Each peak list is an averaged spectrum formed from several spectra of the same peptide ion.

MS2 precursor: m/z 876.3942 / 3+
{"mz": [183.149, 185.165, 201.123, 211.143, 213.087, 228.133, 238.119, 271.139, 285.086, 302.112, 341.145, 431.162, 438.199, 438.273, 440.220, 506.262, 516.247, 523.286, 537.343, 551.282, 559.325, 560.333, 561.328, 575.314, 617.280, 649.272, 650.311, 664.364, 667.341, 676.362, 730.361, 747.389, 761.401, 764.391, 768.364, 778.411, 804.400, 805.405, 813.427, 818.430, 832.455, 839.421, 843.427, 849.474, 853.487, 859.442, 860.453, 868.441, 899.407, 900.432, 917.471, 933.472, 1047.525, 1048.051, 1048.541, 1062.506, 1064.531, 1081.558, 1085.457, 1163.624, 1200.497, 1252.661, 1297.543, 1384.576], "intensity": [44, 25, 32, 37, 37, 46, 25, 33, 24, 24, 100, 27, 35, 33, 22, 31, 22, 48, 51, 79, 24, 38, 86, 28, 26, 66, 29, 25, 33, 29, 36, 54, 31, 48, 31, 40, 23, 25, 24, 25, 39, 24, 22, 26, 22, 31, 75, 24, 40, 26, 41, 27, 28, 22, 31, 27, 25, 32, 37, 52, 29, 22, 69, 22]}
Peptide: VGNLFSADLFY[Oxidation]SPDGEMFDVMEK (prob. 99%)
Modifications: oxidation on Y11
Formula: C118H171N25O39S2
Calculated monoisotopic mass: 2626.1607 Da
Protein: Purine nucleoside phosphorylase DeoD-type (deoD, P0ABP8)
Protein's organism: Escherichia coli
Ions assigned: 271.139 b3; 440.220 LFY[Oxidation] internal; 506.262 y4; 649.272 y11^2+; 768.364 y6; 804.400 b8; 899.407 y7; 900.432 b9-NH3; 917.471 b9; 1047.525 b10-NH3; 1048.541 b10-NH3 isotope; 1064.531 b10; 1085.457 y9; 1200.497 y10; 1297.543 y11; 1384.576 y12

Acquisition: The material is from Escherichia coli. Fragmentation technique: HCD.